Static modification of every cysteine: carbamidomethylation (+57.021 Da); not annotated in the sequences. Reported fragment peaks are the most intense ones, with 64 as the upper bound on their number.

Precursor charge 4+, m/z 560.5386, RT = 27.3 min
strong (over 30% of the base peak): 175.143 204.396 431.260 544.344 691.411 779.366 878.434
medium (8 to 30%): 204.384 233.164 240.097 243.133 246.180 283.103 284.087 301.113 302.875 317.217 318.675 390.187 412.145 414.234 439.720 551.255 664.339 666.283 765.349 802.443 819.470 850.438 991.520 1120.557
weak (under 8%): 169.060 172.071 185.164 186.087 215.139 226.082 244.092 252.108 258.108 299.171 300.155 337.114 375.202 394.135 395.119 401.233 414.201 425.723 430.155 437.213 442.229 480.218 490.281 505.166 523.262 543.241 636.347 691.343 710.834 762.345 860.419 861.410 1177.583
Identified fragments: 317.217: y3, 375.202: internal VM(+15.99)K, 390.187: b7^2, 439.720: b8^2, 710.834: b13^2, 762.345: b7-NH3, 779.366: b7, 802.443: y7-NH3, 819.470: y7, 850.438: a8, 860.419: b8-H2O, 861.410: b8-NH3, 878.434: b8, 991.520: y9
Hits:
- NKDGHINVQELGDVM(+15.99)KQLGK (0.90)
PTMs: oxidation on M15 | Molecular formula: C94H159N29O32S | Matched intensity: 26% | Bonds covered: 5 of 19 | Protein: Calm5 protein (Calm5, B9EI00) | Protein positions: 23-42 | Neutral mass: 2238.125 Da | Residues the ladder does not order: N1-N7, Q9-L11, G12-D13, V14-Q17, L18-K20

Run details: Biological source: Mus musculus. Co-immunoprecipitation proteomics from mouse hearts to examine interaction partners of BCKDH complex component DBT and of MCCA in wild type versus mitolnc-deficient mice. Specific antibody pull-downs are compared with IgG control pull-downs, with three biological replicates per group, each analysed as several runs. Experimental condition: genotype: wild type; treatment: anti-MCCA antibody pull-down. enzyme=trypsin. MS/MS on Q Exactive, fragmentation by HCD.